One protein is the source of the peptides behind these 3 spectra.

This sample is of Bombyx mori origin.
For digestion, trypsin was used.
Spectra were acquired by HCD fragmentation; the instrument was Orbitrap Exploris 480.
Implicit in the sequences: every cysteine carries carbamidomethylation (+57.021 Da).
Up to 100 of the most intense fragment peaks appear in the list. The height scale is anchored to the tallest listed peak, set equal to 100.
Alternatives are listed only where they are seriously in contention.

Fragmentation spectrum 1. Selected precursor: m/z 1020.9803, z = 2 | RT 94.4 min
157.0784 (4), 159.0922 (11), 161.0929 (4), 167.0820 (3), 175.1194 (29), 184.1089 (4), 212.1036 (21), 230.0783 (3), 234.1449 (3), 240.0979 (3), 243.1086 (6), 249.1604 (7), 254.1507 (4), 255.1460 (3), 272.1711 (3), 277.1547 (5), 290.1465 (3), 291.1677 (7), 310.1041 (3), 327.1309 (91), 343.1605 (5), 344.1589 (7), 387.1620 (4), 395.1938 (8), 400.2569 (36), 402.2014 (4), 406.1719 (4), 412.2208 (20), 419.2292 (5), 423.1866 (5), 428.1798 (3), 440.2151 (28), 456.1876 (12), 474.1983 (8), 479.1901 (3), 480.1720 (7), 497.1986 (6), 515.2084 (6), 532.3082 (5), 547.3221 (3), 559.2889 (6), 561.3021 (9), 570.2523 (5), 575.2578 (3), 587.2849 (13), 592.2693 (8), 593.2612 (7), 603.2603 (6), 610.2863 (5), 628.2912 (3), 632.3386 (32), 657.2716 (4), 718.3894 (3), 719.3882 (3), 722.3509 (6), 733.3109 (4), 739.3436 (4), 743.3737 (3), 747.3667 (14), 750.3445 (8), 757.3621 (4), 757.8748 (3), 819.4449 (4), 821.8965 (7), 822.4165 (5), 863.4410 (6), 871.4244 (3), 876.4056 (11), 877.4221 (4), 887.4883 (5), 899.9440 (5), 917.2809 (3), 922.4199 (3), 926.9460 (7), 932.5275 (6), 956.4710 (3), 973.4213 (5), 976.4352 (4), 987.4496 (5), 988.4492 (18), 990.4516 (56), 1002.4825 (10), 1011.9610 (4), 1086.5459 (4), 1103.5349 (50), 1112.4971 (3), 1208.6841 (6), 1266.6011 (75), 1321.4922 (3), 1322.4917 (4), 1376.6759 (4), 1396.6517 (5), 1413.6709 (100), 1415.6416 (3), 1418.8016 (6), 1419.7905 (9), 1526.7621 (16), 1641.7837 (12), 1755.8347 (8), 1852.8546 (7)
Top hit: STPNDIFYINEDAGTLDR
Probability: 99%
Lower-ranked matches: -
Explained peaks: 175.1194 (y1), 290.1465 (y2), 561.3021 (y5), 632.3386 (y6), 747.3667 (y7), 876.4056 (y8), 990.4516 (y9), 1103.5349 (y10), 1266.6011 (y11), 1413.6709 (y12), 1526.7621 (y13), 1641.7837 (y14), 1755.8347 (y15), 926.9460 (y16(2+)), 515.2084 (b5), 628.2912 (b6), 973.4213 (y9-NH3), 1396.6517 (y12-NH3), 497.1986 (b5-H2O), 610.2863 (b6-H2O), 757.3621 (b7-H2O), 161.0929 (a2), 184.1089 (int. PN-CO), 212.1036 (int. PN), 230.0783 (int. ND), 249.1604 (int. YI-CO), 277.1547 (int. YI), 327.1309 (int. PND), 343.1605 (int. NDI), 428.1798 (int. TPND), 440.2151 (int. PNDI), 587.2849 (int. PNDIF), 750.3445 (int. PNDIFY)

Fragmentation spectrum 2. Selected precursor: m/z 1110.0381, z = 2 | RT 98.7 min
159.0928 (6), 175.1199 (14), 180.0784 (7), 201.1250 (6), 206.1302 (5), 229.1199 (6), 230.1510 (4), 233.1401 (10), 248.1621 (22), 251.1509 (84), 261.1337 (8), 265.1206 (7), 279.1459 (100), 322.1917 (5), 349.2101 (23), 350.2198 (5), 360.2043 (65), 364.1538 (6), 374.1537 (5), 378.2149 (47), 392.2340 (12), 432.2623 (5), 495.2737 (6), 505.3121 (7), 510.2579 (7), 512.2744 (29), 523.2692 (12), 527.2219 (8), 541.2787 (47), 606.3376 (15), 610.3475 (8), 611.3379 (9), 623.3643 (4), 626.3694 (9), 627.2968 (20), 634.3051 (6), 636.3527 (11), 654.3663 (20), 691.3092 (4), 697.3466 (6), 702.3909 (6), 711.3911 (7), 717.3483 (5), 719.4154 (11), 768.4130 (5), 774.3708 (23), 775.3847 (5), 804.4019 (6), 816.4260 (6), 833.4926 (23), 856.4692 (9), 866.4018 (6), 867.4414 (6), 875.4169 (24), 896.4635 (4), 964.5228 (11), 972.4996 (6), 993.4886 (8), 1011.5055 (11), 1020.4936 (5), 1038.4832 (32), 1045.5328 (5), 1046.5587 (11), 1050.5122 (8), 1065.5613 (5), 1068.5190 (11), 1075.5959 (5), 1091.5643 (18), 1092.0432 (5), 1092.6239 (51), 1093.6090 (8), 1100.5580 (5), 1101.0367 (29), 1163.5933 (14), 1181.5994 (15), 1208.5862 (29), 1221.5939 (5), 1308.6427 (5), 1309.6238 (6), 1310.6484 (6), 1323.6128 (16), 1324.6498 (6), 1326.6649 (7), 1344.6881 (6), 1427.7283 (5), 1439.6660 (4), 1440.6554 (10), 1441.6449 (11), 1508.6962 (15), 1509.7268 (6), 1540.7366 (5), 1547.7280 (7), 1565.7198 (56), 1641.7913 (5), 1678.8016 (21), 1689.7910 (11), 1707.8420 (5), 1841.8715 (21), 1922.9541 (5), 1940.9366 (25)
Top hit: (+42.01)-HVVYLGGQDGIYTFDYTTK
Probability: 85%
Lower-ranked matches: -
Explained peaks: 248.1621 (y2), 349.2101 (y3), 512.2744 (y4), 627.2968 (y5), 774.3708 (y6), 875.4169 (y7), 1038.4832 (y8), 1208.5862 (y10), 1323.6128 (y11), 1508.6962 (y13), 1565.7198 (y14), 1678.8016 (y15), 1841.8715 (y16), 1940.9366 (y17), 1020.4936 (y18(2+)), 180.0784 (b1), 279.1459 (b2), 378.2149 (b3), 541.2787 (b4), 654.3663 (b5), 711.3911 (b6), 768.4130 (b7), 896.4635 (b8), 1011.5055 (b9), 1068.5190 (b10), 1181.5994 (b11), 230.1510 (y2-H2O), 1547.7280 (y14-H2O), 261.1337 (b2-H2O), 360.2043 (b3-H2O), 523.2692 (b4-H2O), 636.3527 (b5-H2O), 993.4886 (b9-H2O), 1050.5122 (b10-H2O), 1163.5933 (b11-H2O), 1326.6649 (b12-H2O), 1689.7910 (b15-H2O), 251.1509 (a2), 350.2198 (a3), 626.3694 (a5), 1101.0367 (precursor-H2O(2+)), 265.1206 (int. YT), 364.1538 (int. TFD)

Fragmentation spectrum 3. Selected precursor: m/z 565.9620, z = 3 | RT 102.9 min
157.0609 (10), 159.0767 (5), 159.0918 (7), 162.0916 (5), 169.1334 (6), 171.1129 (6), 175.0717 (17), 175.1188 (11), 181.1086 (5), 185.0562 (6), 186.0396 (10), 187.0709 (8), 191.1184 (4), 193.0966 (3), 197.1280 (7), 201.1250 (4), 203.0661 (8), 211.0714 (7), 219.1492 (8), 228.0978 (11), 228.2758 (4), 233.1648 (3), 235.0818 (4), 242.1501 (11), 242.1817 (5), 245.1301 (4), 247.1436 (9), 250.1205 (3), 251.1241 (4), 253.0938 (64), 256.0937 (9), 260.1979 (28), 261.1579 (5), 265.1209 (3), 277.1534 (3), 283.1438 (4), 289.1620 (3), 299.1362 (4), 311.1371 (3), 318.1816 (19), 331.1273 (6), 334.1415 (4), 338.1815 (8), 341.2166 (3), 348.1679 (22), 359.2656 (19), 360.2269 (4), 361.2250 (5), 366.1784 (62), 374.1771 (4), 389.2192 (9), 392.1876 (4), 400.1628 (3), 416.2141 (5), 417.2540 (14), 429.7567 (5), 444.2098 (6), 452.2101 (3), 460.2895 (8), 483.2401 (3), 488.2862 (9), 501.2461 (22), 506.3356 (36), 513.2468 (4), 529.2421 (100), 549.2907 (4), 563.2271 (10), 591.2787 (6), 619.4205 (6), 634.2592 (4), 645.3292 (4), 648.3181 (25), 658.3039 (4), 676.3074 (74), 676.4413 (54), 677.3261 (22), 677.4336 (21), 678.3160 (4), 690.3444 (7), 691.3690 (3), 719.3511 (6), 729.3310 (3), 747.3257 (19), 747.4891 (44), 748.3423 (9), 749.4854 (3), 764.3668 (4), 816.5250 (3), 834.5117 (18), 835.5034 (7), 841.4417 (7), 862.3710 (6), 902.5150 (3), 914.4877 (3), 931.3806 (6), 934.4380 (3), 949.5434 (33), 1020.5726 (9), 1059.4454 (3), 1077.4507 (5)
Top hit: HDIYFAN(+0.98)SAGIFVLK
Probability: 99%
Lower-ranked matches: -
Explained peaks: 260.1979 (y2), 359.2656 (y3), 506.3356 (y4), 619.4205 (y5), 676.4413 (y6), 834.5117 (y8), 949.5434 (y9), 1020.5726 (y10), 253.0938 (b2), 366.1784 (b3), 529.2421 (b4), 265.1209 (b4(2+)), 676.3074 (b5), 374.1771 (b6(2+)), 862.3710 (b7), 235.0818 (b2-H2O), 348.1679 (b3-H2O), 658.3039 (b5-H2O), 729.3310 (b6-H2O), 1059.4454 (b10-H2O), 338.1815 (a3), 501.2461 (a4), 648.3181 (a5), 159.0767 (int. SA), 171.1129 (int. GI), 175.0717 (int. N(+0.98)S-CO), 185.0562 (int. N(+0.98)S-H2O), 187.0709 (int. AN(+0.98)), 203.0661 (int. N(+0.98)S), 219.1492 (int. FV-CO), 242.1501 (int. AGI), 247.1436 (int. FV), 277.1534 (int. IY), 283.1438 (int. YF-CO), 311.1371 (int. YF), 318.1816 (int. GIF), 331.1273 (int. N(+0.98)SAG), 334.1415 (int. FAN(+0.98)), 360.2269 (int. IFV), 389.2192 (int. AGIF), 417.2540 (int. GIFV)

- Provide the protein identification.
  Ommochrome-binding protein-like (A0A8R2QZG2).

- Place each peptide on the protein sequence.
  HVVYLGGQDGIYTFDYTTK (107-125), HDIYFANSAGIFVLK (187-201), STPNDIFYINEDAGTLDR (231-248).

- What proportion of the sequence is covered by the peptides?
  Of 283 residues, they cover 52 (18%).